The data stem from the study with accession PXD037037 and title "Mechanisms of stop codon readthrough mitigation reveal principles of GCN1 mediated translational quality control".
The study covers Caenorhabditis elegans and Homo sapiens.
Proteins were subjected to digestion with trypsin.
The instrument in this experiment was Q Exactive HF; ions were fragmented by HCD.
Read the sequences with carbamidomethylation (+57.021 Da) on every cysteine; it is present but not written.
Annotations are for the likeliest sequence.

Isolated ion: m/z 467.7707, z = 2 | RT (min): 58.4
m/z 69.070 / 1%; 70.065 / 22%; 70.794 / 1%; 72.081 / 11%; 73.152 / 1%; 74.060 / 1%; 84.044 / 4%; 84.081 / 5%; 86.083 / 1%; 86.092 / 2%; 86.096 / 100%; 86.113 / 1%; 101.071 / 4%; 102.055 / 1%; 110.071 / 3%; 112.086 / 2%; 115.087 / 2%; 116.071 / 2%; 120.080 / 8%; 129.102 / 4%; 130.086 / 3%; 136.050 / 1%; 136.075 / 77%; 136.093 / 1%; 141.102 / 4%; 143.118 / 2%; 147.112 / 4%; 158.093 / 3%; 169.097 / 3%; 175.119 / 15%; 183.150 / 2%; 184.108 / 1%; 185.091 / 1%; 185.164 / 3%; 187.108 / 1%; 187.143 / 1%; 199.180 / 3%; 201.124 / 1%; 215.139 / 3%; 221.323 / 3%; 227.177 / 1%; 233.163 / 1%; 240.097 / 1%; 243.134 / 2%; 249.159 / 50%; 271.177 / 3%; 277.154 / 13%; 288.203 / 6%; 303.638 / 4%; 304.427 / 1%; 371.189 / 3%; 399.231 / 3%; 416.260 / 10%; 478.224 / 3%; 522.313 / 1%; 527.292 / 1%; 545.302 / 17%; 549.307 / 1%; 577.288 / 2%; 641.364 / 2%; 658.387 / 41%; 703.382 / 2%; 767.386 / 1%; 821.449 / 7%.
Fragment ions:
86.096  immonium L/I
136.075  immonium Y
249.159  a2
658.387  y5
545.302  y4
175.119  y1
277.154  b2
416.260  y3
821.449  y6
288.203  y2
84.044  immonium E-H2O
101.071  immonium Q
158.093  y1-NH3
215.139  int LE-CO
371.189  int LEQ
271.177  y2-NH3
399.231  y3-NH3
243.134  int LE
641.364  y5-NH3
112.086  immonium R-NH3
102.055  immonium E
527.292  y4-H2O
Proposed peptide: LYLEQLR [99%]
Formula: C43H71N11O12; Theoretical neutral mass: 933.5284 Da; Explained intensity: 75%; Cleavages seen: 6 of 6; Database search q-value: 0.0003; Neutral mass: 933.527 Da; Stretches of unproven order: none